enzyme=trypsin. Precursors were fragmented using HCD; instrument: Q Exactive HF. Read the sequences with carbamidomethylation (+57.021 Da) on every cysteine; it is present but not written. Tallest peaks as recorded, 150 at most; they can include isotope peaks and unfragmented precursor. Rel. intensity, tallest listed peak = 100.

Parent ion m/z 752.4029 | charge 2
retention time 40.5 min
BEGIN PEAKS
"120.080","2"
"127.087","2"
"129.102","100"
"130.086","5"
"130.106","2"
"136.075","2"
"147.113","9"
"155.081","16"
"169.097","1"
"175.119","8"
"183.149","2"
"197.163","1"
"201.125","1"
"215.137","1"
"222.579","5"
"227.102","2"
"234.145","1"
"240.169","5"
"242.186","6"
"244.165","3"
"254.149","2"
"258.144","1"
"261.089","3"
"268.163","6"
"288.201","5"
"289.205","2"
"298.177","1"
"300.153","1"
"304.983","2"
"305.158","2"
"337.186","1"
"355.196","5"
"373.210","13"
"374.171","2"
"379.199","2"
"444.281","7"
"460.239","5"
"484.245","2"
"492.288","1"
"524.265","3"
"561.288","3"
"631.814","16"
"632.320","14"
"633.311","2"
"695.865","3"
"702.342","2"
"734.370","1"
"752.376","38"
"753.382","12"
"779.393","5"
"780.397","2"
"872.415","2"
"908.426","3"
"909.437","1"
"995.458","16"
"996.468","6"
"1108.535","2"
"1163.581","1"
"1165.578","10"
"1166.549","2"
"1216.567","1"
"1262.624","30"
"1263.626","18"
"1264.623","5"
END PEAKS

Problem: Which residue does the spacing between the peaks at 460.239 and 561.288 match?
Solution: The residue matching the gap of 101.049 is threonine (T), residue mass 101.048.

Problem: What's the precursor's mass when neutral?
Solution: 1502.791 Da, calculated as (m/z − 1.00728) × 2.

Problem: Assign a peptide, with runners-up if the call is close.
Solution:
1) IKPGISEFATSPEK, probability 0.99

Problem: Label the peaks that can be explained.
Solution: 147.11 = y1+ | 373.21 = y3+ | 460.24 = y4+ | 561.29 = y5+ | 779.39 = y7+ | 908.43 = y8+ | 995.46 = y9+ | 1108.54 = y10+ | 1165.58 = y11+ | 1262.62 = y12+ | 631.81 = y12++ | 695.87 = y13++ | 242.19 = b2+ | 129.10 = y1-H2O+ | 130.09 = y1-NH3+ | 258.14 = y2-H2O+ | 355.20 = y3-H2O+ | 268.16 = internal PGI | 120.08 = imm F | 130.11 = y1-H2O+ isotope | 632.32 = y12++ isotope | 780.40 = y7+ isotope | 909.44 = y8+ isotope | 996.47 = y9+ isotope | 1263.63 = y12+ isotope | 1264.62 = y12+ 2nd isotope

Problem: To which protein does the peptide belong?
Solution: Ectonucleoside triphosphate diphosphohydrolase 4 (Entpd4, Q9DBT4), residues 135 to 148; number of other genes with the same peptide: 2.

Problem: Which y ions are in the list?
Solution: y1, y3, y4, y5, y7, y8, y9, y10, y11, y12 and y13.